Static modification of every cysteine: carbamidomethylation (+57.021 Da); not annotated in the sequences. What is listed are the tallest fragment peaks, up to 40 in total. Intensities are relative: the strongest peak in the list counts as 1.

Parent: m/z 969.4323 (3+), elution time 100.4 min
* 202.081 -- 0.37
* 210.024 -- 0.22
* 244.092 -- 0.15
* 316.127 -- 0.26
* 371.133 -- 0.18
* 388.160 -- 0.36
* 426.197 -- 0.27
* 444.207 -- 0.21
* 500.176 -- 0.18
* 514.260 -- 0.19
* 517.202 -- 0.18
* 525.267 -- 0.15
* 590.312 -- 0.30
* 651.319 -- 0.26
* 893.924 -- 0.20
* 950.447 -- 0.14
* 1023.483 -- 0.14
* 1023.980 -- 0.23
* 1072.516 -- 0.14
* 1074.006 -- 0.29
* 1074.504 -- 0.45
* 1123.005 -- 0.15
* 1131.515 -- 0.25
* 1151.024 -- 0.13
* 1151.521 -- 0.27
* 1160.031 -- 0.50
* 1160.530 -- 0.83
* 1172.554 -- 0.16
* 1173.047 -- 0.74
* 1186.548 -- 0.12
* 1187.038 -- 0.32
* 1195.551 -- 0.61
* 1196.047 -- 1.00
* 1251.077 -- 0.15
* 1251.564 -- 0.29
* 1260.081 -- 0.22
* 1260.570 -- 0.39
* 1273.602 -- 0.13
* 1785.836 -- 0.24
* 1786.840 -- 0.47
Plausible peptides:
- SNWEAGN[Deamidated]TFTCSVLHEGLHNHHTEK (medium)
- SNWEAGNTFTCSVLHEGLHN[Deamidated]HHTEK (very low)
The peaks do not settle the modification site.
Neutral mass: 2905.275 Da
Annotated peaks for the leading candidate: b2 202.081, internal AGN[Deamidated] 244.092, internal WE 316.127, b3-NH3 371.133, b3 388.160, b4-NH3 500.176, y4 514.260, b4 517.202, y5 651.319, y17++ 1023.483, y17++ iso1 1023.980, y9 1072.516, y18++ 1074.006, y18++ iso1 1074.504, y19-NH3++ 1123.005, y19++ 1131.515, y20-H2O++ 1151.024, y20-NH3++ 1151.521, y20++ 1160.031, y20++ iso1 1160.530, y21-H2O++ 1186.548, y21-NH3++ 1187.038, y21++ 1195.551, y21++ iso1 1196.047, y22-NH3++ 1251.564

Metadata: Species listed for the study: Homo sapiens and Mus musculus. Digested with trypsin. The instrument in this experiment was Q Exactive.